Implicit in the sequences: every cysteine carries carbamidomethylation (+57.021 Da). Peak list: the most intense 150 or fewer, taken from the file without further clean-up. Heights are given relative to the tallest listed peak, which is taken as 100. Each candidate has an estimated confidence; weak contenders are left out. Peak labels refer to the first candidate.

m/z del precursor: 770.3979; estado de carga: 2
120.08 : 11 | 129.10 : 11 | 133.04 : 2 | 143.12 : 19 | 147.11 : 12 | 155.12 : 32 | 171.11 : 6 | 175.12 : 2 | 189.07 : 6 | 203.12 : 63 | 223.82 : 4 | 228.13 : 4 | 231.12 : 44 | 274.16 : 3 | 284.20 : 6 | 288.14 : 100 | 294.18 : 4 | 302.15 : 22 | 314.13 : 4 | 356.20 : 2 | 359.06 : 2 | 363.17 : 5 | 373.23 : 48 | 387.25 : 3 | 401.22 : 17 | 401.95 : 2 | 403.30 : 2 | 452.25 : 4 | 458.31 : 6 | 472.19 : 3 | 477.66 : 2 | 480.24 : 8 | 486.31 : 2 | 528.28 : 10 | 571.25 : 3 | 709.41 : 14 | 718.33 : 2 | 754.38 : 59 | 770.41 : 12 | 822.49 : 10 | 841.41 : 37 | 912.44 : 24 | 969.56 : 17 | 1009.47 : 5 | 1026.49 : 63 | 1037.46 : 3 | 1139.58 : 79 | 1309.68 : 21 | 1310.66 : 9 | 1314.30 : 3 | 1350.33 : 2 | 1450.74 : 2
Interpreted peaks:
147.11 y(1)
294.18 y(2)
528.28 y(4)
754.38 y(6)
841.41 y(7)
912.44 y(8)
1026.49 y(9)
1139.58 y(10)
1309.68 y(12)
231.12 b(2)
288.14 b(3)
401.22 b(4)
129.10 y(1)-H2O
1009.47 y(9)-NH3
203.12 a(2)
373.23 a(4)
143.12 GI-CO internal
171.11 GI internal
189.07 MG internal
228.13 IN internal
284.20 GII internal
302.15 MGI internal
314.13 SPE internal
120.08 Imm-F
ID: VMGIINASPESFFK
Reliability: 0.99
Modified residues: none; Elemental formula: C71H110N16O20S; Matched intensity: 81%; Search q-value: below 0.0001; From protein: Putative dihydropteroate synthase (NVIE_023420, A0A060HSZ1); Location: 23-36; Observed mass: 1538.781 Da; Stretches of unproven order: V1-M2, P9-E10, S11-F12

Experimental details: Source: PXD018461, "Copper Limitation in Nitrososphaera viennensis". Sample organism: Nitrososphaera viennensis EN76. Recorded for this sample: strain: EN76; material: cells; treatment: copper limitation (TETA chelator); time: 13 days; extract: TRIzol protein extract. The digestion used trypsin. The experiment used Q Exactive Plus as its mass spectrometer. Fragments with a clear isotope pattern were recalculated as singly charged ions.